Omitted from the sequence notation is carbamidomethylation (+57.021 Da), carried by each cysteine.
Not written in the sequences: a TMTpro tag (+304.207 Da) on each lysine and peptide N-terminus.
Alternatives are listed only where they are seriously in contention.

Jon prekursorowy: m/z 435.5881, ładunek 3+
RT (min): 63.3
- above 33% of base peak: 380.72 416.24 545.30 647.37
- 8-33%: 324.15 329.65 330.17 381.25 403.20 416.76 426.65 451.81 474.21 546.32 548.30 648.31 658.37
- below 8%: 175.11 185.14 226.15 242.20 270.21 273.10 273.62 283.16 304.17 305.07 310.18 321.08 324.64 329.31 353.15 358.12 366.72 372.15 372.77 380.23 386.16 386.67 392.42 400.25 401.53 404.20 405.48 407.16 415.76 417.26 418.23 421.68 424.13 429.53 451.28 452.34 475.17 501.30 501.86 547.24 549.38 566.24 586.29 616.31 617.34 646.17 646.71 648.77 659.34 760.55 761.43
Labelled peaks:
y2 +ER: 304.17
y3 +V: 403.20
y4 +A: 474.21
y5 +A: 545.30
y5(2+): 273.10
y6 +I: 658.37
y6(2+): 329.65
b2 +EN: 548.30
b3 +V: 647.37
b3(2+): 324.15
b4 +I: 760.55
b4(2+): 380.72
b5(2+) +A: 416.24
b6(2+) +A: 451.81
b7(2+) +V: 501.30
y3 M+1: 404.20
y4 M+1: 475.17
y5 M+1: 546.32
b2 M+1: 549.38
b3 M+1: 648.31
y6 M+1: 659.34
b4 M+1: 761.43
Shortlist:
  ENVIAAVER, probability 99%
Modifications: only the fixed ones
Precursor error: +0.3 ppm
Share of listed intensity explained: 80%
Backbone bonds with an ion: 6 of 8
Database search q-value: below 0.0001
Precursor neutral mass: 1303.742 Da
Order not shown by the fragments: E1-N2, E8-R9

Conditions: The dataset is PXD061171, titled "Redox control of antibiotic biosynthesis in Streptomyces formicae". The origin of the sample is Streptomyces formicae. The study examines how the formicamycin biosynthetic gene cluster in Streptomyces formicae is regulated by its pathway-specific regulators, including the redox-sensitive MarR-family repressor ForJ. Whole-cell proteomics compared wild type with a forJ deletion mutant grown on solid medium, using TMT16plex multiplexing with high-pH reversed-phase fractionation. Experimental condition: material: whole-cell biomass; medium: SFM agar; time: 5 days growth. Protein digestion was performed with trypsin. Measured on Orbitrap Eclipse (CID). Expect fragment mass errors of up to 0.5 m/z.